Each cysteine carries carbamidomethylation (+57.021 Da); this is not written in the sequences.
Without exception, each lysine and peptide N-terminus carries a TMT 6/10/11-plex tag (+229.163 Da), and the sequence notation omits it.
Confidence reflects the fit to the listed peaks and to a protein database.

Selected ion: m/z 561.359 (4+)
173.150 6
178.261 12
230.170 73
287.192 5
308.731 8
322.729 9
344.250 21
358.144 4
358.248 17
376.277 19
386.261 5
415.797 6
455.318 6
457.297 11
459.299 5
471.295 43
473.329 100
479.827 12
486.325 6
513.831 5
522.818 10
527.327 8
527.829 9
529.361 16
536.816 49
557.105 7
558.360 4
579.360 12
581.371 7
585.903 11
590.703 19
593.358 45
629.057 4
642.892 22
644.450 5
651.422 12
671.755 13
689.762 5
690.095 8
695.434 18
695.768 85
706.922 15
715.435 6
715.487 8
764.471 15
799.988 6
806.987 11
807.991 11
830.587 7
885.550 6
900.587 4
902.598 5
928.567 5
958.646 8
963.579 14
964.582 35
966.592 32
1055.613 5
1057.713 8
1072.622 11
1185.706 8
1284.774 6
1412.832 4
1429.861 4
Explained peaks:
y1 +K: 376.28
y2 +P: 473.33
y3 +K: 830.59
y3^2: 415.80
y4 +Q: 958.65
y4^2: 479.83
y5 +V: 1057.71
y5^2: 529.36
y6^2 +I: 585.90
y7^2 +M: 651.42
y9^2 +PE: 764.47
y10^2 +A: 799.99
b1 +G: 287.19
b2 +K: 644.45
b2^2: 322.73
b3 +A: 715.49
b3^2: 358.25
b5^2 +PE: 471.30
b6 +M: 1072.62
b6^2: 536.82
b7 +I: 1185.71
b7^2: 593.36
b8 +V: 1284.77
b8^2: 642.89
b9 +Q: 1412.83
b9^2: 706.92
b10^2 +K: 885.55
b10^3: 590.70
y2-18: 455.32
precursor-17^4: 557.11
int(PEM): 358.14
int(QK): 486.33
cleaved tag: 230.17
Peptide call: GKAPEMIVQKPK, 99%
Modified residues: only the fixed ones
Calculated monoisotopic mass: 2241.4054 Da
Explained intensity: 60%
Cleavages seen: 10 of 11
Precursor neutral mass: 2241.407 Da
Residues the ladder does not order: P4-E5

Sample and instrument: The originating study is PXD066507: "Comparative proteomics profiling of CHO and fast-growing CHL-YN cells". The sample material stems from Cricetulus griseus. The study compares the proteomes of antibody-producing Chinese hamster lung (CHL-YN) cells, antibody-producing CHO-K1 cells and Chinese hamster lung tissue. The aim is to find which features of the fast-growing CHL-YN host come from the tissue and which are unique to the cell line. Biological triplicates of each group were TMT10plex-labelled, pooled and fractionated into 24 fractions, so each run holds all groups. The sample: tmt channels: CHO-K1-IgG cells, CHL-YN-IgG cells, lung tissue (triplicates); fraction: 24. Peptides were generated by digestion with trypsin. MS/MS on Orbitrap Fusion Lumos, fragmentation by HCD.